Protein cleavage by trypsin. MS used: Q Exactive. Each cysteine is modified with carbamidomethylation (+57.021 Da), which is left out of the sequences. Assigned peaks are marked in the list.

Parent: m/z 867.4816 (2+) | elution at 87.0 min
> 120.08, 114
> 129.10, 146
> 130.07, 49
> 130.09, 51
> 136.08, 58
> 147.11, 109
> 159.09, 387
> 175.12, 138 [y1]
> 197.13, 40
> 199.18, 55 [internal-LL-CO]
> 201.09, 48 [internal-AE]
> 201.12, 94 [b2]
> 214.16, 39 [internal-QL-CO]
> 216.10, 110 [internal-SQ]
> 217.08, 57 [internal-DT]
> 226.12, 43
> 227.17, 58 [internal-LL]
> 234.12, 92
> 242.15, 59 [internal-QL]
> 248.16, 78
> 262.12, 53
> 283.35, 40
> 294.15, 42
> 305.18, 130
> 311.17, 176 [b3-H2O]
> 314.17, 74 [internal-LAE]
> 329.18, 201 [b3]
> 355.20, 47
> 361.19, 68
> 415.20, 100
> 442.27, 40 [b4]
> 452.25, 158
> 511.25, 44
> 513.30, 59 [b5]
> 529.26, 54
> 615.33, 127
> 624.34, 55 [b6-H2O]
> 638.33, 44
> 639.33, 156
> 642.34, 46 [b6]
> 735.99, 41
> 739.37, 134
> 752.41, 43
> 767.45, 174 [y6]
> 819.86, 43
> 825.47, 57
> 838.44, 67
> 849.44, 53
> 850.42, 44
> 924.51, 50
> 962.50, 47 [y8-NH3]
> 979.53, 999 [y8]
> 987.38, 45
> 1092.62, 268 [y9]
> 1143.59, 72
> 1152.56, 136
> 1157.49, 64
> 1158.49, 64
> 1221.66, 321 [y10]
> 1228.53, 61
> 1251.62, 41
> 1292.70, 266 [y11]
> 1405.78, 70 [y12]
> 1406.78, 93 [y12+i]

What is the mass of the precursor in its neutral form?
In daltons, 1732.949, from (m/z − 1.00728) × 2.

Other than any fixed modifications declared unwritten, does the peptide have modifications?
No modifications to list.

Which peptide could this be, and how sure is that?
LSQLAELPDTHQLLR, confident, 99%

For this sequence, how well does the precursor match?
Expected m/z 867.4809; deviation +0.8 ppm.

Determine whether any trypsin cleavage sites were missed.
Count: 0.